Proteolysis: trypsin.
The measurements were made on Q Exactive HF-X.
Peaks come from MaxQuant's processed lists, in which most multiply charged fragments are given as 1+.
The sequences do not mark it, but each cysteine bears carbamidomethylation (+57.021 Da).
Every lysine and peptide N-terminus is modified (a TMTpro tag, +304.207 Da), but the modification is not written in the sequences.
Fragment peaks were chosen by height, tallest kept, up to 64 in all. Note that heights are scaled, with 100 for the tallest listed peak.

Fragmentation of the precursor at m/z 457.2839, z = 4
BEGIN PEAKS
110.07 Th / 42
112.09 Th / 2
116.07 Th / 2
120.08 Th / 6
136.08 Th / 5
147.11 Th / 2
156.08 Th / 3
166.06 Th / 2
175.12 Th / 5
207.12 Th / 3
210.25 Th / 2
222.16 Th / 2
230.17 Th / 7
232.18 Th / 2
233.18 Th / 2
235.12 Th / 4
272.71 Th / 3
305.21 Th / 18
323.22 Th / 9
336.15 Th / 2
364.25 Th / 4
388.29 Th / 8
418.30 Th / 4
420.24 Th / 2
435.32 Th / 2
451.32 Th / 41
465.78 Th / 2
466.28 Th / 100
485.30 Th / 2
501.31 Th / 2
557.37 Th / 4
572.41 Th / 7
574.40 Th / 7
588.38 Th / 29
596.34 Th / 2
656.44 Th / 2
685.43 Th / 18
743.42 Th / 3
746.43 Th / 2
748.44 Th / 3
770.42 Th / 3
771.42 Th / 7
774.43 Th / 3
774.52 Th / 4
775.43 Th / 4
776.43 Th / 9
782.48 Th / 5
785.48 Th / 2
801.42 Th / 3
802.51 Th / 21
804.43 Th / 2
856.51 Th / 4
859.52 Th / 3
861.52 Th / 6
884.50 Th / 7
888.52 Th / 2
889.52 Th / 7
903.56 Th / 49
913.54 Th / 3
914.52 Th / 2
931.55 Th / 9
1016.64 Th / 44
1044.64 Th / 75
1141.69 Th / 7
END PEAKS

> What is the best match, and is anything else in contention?
LRVEELPPHK
Match confidence: very high, 99%
Other candidates: none

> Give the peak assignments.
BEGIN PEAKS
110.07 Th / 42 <H immonium>
112.09 Th / 2 <R-NH3 immonium>
116.07 Th / 2 <?>
120.08 Th / 6 <?>
136.08 Th / 5 <?>
147.11 Th / 2 <?>
156.08 Th / 3 <?>
166.06 Th / 2 <?>
175.12 Th / 5 <?>
207.12 Th / 3 <internal PH-CO>
210.25 Th / 2 <?>
222.16 Th / 2 <?>
230.17 Th / 7 <?>
232.18 Th / 2 <?>
233.18 Th / 2 <?>
235.12 Th / 4 <internal PH>
272.71 Th / 3 <?>
305.21 Th / 18 <cleaved tag>
323.22 Th / 9 <?>
336.15 Th / 2 <?>
364.25 Th / 4 <?>
388.29 Th / 8 <?>
418.30 Th / 4 <b1+>
420.24 Th / 2 <?>
435.32 Th / 2 <?>
451.32 Th / 41 <y1+>
465.78 Th / 2 <?>
466.28 Th / 100 <b5++>
485.30 Th / 2 <?>
501.31 Th / 2 <?>
557.37 Th / 4 <b2-NH3+>
572.41 Th / 7 <?>
574.40 Th / 7 <b2+>
588.38 Th / 29 <y2+>
596.34 Th / 2 <?>
656.44 Th / 2 <b3-NH3+>
685.43 Th / 18 <y3+>
743.42 Th / 3 <?>
746.43 Th / 2 <?>
748.44 Th / 3 <?>
770.42 Th / 3 <?>
771.42 Th / 7 <?>
774.43 Th / 3 <?>
774.52 Th / 4 <a4+>
775.43 Th / 4 <?>
776.43 Th / 9 <?>
782.48 Th / 5 <y4+>
785.48 Th / 2 <b4-NH3+>
801.42 Th / 3 <?>
802.51 Th / 21 <b4+>
804.43 Th / 2 <?>
856.51 Th / 4 <?>
859.52 Th / 3 <?>
861.52 Th / 6 <?>
884.50 Th / 7 <?>
888.52 Th / 2 <?>
889.52 Th / 7 <?>
903.56 Th / 49 <a5+>
913.54 Th / 3 <b5-H2O+>
914.52 Th / 2 <b5-NH3+>
931.55 Th / 9 <b5+>
1016.64 Th / 44 <a6+>
1044.64 Th / 75 <b6+>
1141.69 Th / 7 <b7+>
END PEAKS

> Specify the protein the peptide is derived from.
Dystrophin-like (LOC103067867, A0A9F2R3D7), residues 277 to 286.